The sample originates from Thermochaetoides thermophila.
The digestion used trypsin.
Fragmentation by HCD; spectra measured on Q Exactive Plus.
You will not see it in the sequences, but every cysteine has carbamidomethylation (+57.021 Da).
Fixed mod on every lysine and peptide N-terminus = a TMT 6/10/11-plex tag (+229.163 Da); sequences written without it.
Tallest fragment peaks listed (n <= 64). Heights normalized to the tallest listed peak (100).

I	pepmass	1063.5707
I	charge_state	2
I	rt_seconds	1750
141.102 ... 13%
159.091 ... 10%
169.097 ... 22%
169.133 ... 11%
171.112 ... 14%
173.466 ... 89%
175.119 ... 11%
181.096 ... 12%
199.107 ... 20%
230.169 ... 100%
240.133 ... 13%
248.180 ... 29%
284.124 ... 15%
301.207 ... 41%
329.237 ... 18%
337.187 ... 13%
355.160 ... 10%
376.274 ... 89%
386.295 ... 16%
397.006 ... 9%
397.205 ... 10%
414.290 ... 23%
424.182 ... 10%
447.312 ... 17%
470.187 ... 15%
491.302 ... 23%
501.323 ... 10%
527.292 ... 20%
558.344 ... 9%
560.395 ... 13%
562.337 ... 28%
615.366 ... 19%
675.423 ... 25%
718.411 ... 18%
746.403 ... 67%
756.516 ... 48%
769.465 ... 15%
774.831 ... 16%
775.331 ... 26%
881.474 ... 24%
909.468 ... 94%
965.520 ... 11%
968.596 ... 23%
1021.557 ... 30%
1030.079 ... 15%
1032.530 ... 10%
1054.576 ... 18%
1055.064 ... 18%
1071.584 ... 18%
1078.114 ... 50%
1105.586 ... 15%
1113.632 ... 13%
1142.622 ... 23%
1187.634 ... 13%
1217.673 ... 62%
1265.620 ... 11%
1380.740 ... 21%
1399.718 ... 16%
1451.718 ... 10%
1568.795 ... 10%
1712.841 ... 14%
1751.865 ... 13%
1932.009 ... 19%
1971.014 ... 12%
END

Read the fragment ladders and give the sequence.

A neutral mass of 2125.127 Da follows from the precursor at m/z 1063.5707 with charge 2+.

Here is the y series, read from the C-terminus and starting from water plus a proton (19.018):
y1 376.274: +357.256 = K(+229.16)
y2 491.302: +115.028 = D
y3 562.337: +71.035 = A
y4 675.423: +113.086 = L/I
y 1021.557: +346.134 = an open gap
y 1217.673: +196.116 = tentatively P + V, order unknown
y 1380.740: +163.067 = Y
y 1568.795: +188.055 = tentatively G + M, order unknown
y 1712.841: +144.046 = tentatively G + S, order unknown
What remains between the final y ion and the whole peptide (MH+)? 413.29 = tentatively A + L/I, after taking off the terminal +229.16, order unknown

Stepping through the b ions from the N-terminus, beginning from a proton (1.007):
b1 301.207: +300.200 = A with the terminal +229.16
b2 414.290: +113.083 = L/I
b3 501.323: +87.033 = S
b4 558.344: +57.021 = G
b5 615.366: +57.022 = G
b6 746.403: +131.037 = M
b7 909.468: +163.065 = Y
b9 1105.586: +196.118 = tentatively P + V, order unknown
b 1451.718: +346.132 = an open gap

That gives ALSGGMY<gap 196.118><gap 346.132>LADK; these steps do not settle the rest. Each L may be isoleucine.

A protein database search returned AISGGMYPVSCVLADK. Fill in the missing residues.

PV weighs 196.121, for the gap of 196.118.
SC(+57.02)V weighs 346.131, for the gap of 346.132.
Calculated mass 2125.132 Da; observed 2125.127 Da.

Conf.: 99%
Explained peaks: 230.169 whole tag, 301.207 b1, 376.274 y1, 386.295 a2, 414.290 b2, 491.302 y2, 501.323 b3, 558.344 b4, 562.337 y3, 615.366 b5, 675.423 y4, 718.411 a6, 746.403 b6, 881.474 a7, 909.468 b7, 1021.557 y7, 1054.576 p-H2O(2+), 1055.064 p-NH3(2+), 1105.586 b9, 1217.673 y9, 1380.740 y10, 1451.718 b12, 1568.795 y12, 1712.841 y14